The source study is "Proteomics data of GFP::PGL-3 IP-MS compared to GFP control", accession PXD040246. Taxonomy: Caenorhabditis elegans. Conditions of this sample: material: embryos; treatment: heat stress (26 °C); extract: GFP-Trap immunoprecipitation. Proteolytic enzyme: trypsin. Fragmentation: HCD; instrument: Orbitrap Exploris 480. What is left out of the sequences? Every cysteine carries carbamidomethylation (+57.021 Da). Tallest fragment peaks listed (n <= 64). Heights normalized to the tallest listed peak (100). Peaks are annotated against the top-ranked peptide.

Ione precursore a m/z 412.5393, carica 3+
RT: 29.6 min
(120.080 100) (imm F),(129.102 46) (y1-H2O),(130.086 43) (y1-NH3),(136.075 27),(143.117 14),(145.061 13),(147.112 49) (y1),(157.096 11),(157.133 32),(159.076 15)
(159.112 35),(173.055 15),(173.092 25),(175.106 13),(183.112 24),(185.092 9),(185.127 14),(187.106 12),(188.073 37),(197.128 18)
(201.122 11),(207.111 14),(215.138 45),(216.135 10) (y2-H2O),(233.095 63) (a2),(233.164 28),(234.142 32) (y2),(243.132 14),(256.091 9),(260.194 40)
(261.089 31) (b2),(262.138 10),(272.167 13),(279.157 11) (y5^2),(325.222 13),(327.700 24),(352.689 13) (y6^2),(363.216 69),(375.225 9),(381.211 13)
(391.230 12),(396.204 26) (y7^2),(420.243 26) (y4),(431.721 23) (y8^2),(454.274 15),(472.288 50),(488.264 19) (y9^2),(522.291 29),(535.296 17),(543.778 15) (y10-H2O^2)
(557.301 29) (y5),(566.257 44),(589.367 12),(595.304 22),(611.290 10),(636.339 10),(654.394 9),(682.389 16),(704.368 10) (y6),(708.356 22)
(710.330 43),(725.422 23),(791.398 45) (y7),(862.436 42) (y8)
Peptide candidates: {"MELASFHSVSK": "99%"}
Calculated monoisotopic mass: 1234.6016 Da | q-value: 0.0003 | Species: Caenorhabditis elegans | Precursor neutral mass: 1234.596 Da